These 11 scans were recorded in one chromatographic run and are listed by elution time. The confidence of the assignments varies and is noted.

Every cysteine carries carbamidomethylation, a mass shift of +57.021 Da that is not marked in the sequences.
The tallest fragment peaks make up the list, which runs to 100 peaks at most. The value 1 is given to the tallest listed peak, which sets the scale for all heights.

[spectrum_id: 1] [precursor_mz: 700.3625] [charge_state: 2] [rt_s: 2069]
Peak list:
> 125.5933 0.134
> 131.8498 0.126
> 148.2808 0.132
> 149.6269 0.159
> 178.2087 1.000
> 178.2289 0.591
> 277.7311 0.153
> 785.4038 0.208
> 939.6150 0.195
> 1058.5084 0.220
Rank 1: VK(+114.04)DASPNQVAEK
Probability: 60%
Other candidates: anything else, 40%
Fragment assignments:
m/z 785.4038: y_7+
m/z 1058.5084: y_10+

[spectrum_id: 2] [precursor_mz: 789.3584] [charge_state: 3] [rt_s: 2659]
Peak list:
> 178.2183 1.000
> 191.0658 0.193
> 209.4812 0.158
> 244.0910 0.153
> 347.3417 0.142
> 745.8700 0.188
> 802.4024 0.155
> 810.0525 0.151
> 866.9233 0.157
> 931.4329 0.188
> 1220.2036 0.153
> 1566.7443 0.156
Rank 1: KASK(+114.04)TAENATSGETLEENEAGD
Probability: 35%
Other candidates: K(+114.04)ASKTAENATSGETLEENEAGD, 25%; anything else, 40%
These differ only in where the modification sits.
Fragment assignments (top candidate):
m/z 191.0658: y_2+
m/z 244.0910: y_3-H2O+
m/z 745.8700: b_14++
m/z 802.4024: b_15++
m/z 866.9233: b_16++
m/z 931.4329: b_17++

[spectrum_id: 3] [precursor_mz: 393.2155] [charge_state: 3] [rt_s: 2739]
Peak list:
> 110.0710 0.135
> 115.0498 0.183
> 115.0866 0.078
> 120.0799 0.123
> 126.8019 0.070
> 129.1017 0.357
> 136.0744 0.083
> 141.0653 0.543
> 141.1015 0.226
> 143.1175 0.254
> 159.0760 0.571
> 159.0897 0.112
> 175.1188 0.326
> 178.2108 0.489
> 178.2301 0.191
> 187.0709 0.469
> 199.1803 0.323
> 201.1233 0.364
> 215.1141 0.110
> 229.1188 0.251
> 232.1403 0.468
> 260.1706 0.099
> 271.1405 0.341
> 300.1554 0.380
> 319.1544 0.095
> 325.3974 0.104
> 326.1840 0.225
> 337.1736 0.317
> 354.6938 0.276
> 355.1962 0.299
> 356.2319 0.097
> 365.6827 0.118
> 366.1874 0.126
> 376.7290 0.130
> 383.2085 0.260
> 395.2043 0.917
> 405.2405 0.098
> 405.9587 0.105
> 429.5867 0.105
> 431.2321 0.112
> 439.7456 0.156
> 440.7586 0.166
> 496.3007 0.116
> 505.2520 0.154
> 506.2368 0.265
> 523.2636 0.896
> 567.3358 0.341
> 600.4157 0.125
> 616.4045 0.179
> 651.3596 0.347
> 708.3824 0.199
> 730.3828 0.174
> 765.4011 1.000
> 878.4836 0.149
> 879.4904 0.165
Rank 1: ADLIK(+114.04)QYGR
Probability: 99%
Other candidates: none found
Fragment assignments:
m/z 136.0744: imm. Y
m/z 159.0760: a_2+
m/z 175.1188: y_1+
m/z 187.0709: b_2+
m/z 201.1233: int. DL-CO
m/z 215.1141: y_2-NH3+
m/z 229.1188: int. DL
m/z 232.1403: y_2+
m/z 300.1554: b_3+
m/z 356.2319: int. IK(+114.04)
m/z 395.2043: y_3+
m/z 431.2321: y_6-NH3++
m/z 439.7456: y_6++
m/z 505.2520: y_4-H2O+
m/z 506.2368: y_4-NH3+
m/z 523.2636: y_4+
m/z 765.4011: y_5+
m/z 878.4836: y_6+
m/z 879.4904: y_6+ M+1

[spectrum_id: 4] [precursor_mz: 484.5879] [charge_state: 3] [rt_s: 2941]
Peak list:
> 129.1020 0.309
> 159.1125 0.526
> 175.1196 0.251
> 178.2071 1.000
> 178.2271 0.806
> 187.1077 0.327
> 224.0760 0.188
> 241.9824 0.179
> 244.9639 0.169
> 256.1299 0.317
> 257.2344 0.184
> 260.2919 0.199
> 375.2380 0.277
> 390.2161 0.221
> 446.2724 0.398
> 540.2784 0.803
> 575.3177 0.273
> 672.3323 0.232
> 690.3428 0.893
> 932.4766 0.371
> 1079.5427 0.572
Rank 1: VSSVFK(+114.04)DEATVR
Probability: 99%
Other candidates: none found
Fragment assignments:
m/z 159.1125: a_2+
m/z 175.1196: y_1+
m/z 187.1077: b_2+
m/z 256.1299: b_3-H2O+
m/z 375.2380: y_3+
m/z 390.2161: int. FK(+114.04)
m/z 446.2724: y_4+
m/z 540.2784: y_8++
m/z 575.3177: y_5+
m/z 672.3323: y_6-H2O+
m/z 690.3428: y_6+
m/z 932.4766: y_7+
m/z 1079.5427: y_8+

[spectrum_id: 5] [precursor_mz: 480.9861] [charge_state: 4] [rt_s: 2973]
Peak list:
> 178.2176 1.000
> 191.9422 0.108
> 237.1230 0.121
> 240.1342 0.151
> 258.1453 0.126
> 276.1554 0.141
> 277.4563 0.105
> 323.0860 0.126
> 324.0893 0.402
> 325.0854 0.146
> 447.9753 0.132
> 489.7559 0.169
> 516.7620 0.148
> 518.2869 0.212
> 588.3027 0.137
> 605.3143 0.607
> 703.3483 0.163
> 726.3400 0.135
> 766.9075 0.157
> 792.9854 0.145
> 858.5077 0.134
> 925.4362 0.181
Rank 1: QKLEEDAEMK(+114.04)SLEEK
Probability: 90%
Other candidates: none found
Fragment assignments:
m/z 240.1342: b_2-NH3+
m/z 258.1453: y_2-H2O+
m/z 276.1554: y_2+
m/z 489.7559: y_7++
m/z 518.2869: y_4+
m/z 605.3143: y_5+
m/z 726.3400: b_6-NH3+
m/z 925.4362: b_8-H2O+

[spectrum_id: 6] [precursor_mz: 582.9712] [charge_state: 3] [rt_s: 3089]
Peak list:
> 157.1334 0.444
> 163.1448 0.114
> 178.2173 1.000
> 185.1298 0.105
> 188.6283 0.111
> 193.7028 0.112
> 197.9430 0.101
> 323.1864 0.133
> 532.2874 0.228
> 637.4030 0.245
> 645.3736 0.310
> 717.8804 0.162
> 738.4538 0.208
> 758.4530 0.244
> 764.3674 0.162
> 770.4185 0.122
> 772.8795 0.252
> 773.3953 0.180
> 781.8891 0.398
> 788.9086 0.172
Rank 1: AIEK(+114.04)MNGMLLNDRK
Probability: 90%
Other candidates: none found
Fragment assignments:
m/z 157.1334: a_2+
m/z 185.1298: b_2+
m/z 323.1864: y_5++
m/z 532.2874: y_4+
m/z 645.3736: y_5+
m/z 758.4530: y_6+
m/z 772.8795: y_12-H2O++
m/z 781.8891: y_12++

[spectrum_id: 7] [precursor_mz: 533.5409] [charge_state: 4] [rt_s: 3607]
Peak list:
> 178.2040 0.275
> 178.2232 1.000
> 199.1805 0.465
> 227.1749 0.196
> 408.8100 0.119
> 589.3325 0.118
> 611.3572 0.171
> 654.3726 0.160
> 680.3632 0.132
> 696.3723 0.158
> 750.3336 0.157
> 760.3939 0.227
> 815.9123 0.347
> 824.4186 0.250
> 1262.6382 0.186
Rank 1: LLSGLQEKPDQK(+114.04)DGIFTK
Probability: 80%
Other candidates: LLSGLQEK(+114.04)PDQKDGIFTK, 10%
These differ only in where the modification sits.
Fragment assignments (top candidate):
m/z 199.1805: a_2+
m/z 227.1749: b_2+
m/z 680.3632: y_6+
m/z 760.3939: y_12++
m/z 815.9123: y_13-NH3++
m/z 824.4186: y_13++
m/z 1262.6382: y_10+

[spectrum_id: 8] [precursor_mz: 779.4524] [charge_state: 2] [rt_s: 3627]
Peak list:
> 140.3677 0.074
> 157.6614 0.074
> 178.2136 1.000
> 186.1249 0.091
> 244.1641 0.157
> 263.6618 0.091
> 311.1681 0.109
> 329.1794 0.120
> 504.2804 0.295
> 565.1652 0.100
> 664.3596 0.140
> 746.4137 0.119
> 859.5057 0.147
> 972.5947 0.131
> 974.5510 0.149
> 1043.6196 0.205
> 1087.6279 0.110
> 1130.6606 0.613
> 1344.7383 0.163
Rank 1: ITNVSAIIK(+114.04)PYPK
Probability: 99%
Other candidates: none found
Fragment assignments:
m/z 244.1641: y_2+
m/z 311.1681: b_3-H2O+
m/z 329.1794: b_3+
m/z 504.2804: y_4+
m/z 746.4137: y_5+
m/z 859.5057: y_6+
m/z 972.5947: y_7+
m/z 1043.6196: y_8+
m/z 1130.6606: y_9+

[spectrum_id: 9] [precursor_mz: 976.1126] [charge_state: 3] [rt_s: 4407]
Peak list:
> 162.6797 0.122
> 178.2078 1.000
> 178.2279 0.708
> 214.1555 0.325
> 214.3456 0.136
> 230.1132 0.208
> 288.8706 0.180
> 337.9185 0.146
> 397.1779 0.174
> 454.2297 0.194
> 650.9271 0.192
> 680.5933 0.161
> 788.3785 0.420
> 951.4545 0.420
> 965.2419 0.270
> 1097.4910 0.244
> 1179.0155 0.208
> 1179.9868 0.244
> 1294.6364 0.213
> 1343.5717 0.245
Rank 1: QITQVYGFYDECQTK(+114.04)YGNANAWR
Probability: 60%
Other candidates: anything else, 40%
Fragment assignments:
m/z 214.1555: a_2+
m/z 454.2297: b_4-NH3+
m/z 788.3785: y_7+
m/z 951.4545: y_8+
m/z 1097.4910: y_17++
m/z 1179.0155: y_18++
m/z 1294.6364: y_10+

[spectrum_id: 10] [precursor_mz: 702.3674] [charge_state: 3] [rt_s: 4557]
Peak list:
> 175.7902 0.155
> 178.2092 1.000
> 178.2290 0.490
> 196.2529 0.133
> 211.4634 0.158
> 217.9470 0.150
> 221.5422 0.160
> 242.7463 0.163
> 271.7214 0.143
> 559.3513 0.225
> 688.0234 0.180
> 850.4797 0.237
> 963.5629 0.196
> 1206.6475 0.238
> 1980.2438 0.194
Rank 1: QTEQADLINELYQGK(+114.04)LK
Probability: 85%
Other candidates: anything else, 15%
Fragment assignments:
m/z 559.3513: y_4+
m/z 850.4797: y_6+
m/z 963.5629: y_7+
m/z 1206.6475: y_9+

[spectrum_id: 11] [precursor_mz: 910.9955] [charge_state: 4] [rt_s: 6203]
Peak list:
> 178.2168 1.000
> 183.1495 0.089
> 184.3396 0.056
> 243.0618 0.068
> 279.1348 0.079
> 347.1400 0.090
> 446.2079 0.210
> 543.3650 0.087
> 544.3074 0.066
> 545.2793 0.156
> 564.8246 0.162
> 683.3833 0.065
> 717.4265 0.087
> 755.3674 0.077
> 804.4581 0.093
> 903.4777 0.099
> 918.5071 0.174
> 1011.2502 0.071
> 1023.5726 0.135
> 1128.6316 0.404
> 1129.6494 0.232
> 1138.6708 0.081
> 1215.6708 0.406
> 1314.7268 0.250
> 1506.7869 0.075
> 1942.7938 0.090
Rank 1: SMQVVPLDK(+114.04)QITIIDSPSFIVSPLNSSSALALR
Probability: 90%
Other candidates: none found
Fragment assignments:
m/z 347.1400: b_3+
m/z 446.2079: b_4+
m/z 543.3650: y_5+
m/z 545.2793: b_5+
m/z 564.8246: y_11++
m/z 717.4265: y_7+
m/z 804.4581: y_8+
m/z 918.5071: y_9+
m/z 1128.6316: y_11+
m/z 1215.6708: y_12+
m/z 1314.7268: y_13+

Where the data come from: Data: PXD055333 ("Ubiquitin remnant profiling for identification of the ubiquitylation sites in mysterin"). Organism: Homo sapiens. Sample details: strain: HEK293T; material: cells; extract: K-ε-GG ubiquitin remnant peptide enrichment. Protease for the digest: trypsin. Fragment spectra were generated by HCD and measured on Orbitrap Fusion Lumos.